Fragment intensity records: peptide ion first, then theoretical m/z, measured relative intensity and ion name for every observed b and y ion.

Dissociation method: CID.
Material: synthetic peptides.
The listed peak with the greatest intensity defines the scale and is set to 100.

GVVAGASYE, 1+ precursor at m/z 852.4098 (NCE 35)
256.166	1	b3
311.124	7	y2
398.156	7	y3
455.261	27	b6
469.193	6	y4
526.214	20	y5
542.293	44	b7
597.251	56	y6
696.320	28	y7
705.357	100	b8
795.388	2	y8

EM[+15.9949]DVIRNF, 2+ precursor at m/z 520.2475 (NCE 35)
166.086	16	y1
277.085	5	b2
280.129	10	y2
380.687	1	b6^2
382.208	1	y6^2
392.112	4	b3
436.230	93	y3
437.708	42	b7^2
455.726	4	y7^2
491.181	6	b4
549.314	100	y4
604.265	5	b5
648.383	7	y5
760.366	4	b6
763.410	18	y6
874.409	12	b7

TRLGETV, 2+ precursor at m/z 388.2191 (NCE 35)
118.086	14	y1
214.634	2	b4^2
219.134	42	y2
258.156	64	b2
279.156	1	b5^2
329.680	35	b6^2
337.695	1	y6^2
348.177	5	y3
371.240	18	b3
405.198	2	y4
428.262	6	b4
518.282	82	y5
557.304	61	b5
658.352	100	b6

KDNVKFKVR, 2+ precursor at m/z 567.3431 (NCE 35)
175.119	16	y1
244.129	11	b2
274.187	5	y2
388.761	4	y6^2
402.282	9	y3
430.753	4	b7^2
445.782	46	y7^2
457.241	7	b4
480.287	4	b8^2
503.296	96	y8^2
549.351	100	y4
585.336	7	b5
677.446	40	y5
732.404	7	b6
776.514	12	y6
860.499	4	b7
890.557	26	y7
959.567	28	b8
1005.584	23	y8

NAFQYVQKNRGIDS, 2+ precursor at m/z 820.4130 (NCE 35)
333.156	8	b3
461.214	3	b4
547.283	5	y5
590.309	4	y10^2
624.278	8	b5
625.325	11	b10^2
653.836	3	b11^2
654.339	5	y11^2
661.326	18	y6
710.378	10	b12^2
723.346	7	b6
727.873	23	y12^2
763.392	7	y13^2
767.892	100	b13^2
789.421	13	y7
851.405	3	b7
917.480	18	y8
979.500	1	b8
1016.548	19	y9
1093.542	2	b9
1179.612	18	y10
1307.670	7	y11
1454.739	2	y12

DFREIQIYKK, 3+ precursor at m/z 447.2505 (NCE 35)
147.113	4	y1
219.639	4	y3^2
263.103	7	b2
275.208	11	y2
276.181	11	y4^2
331.169	39	b5^2
340.211	22	y5^2
395.198	50	b6^2
396.753	22	y6^2
419.204	63	b3
438.271	93	y3
533.272	11	b8^2
539.324	43	y8^2
548.246	43	b4
551.355	100	y4
597.319	7	b9^2
612.859	2	y9^2
661.330	46	b5
679.414	26	y5
789.389	33	b6
902.473	4	b7
1065.536	2	b8

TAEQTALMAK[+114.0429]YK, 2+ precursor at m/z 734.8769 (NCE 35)
302.135	10	b3
310.176	24	y2
430.193	15	b4
434.241	2	y6^2
469.760	6	y7^2
520.284	4	y8^2
531.241	24	b5
552.314	53	y3
580.292	7	b10^2
584.313	30	y9^2
602.278	21	b6
623.351	84	y4
648.834	45	y10^2
661.824	19	b11^2
684.353	16	y11^2
715.362	35	b7
754.392	100	y5
846.403	29	b8
867.476	89	y6
917.440	23	b9
938.513	66	y7
1039.560	56	y8
1159.578	18	b10
1167.619	23	y9
1296.662	5	y10
1322.641	19	b11

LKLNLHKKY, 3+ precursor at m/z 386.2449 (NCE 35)
182.081	12	y1
242.186	7	b2
288.169	4	y4^2
310.176	5	y2
344.711	2	y5^2
355.270	2	b3
360.232	4	b6^2
401.732	5	y6^2
424.279	3	b7^2
438.271	5	y3
458.274	100	y7^2
469.313	1	b4
488.327	25	b8^2
522.322	37	y8^2
575.330	4	y4
582.397	1	b5
688.414	1	y5
847.551	1	b7

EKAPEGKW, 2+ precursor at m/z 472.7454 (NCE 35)
205.097	30	y1
258.145	10	b2
329.182	40	b3
370.701	20	b7^2
390.214	40	y3
408.224	30	y7^2
555.277	10	b5
616.309	100	y5
687.346	90	y6
740.394	40	b7